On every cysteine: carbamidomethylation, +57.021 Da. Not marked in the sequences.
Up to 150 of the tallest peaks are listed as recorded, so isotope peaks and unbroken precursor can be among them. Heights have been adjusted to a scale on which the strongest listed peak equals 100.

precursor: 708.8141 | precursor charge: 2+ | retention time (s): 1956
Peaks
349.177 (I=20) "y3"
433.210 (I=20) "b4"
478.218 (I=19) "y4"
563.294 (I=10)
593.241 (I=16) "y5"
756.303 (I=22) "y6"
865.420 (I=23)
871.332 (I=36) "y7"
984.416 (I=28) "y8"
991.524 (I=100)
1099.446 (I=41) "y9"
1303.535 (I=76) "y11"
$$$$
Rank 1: IGFDLDYDEKDS - 99%
Share of listed intensity explained: 68%
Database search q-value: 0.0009
Peptide ends: one end was not made by the enzyme
Stretches of unproven order: G2-F3, K10-S12

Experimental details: The sample was taken from Arabidopsis thaliana. Sample details: material: rosette leaf, StrepTactin affinity eluate. Enzymatic digestion was performed using trypsin. The mass spectrometer used for acquisition was Q Exactive.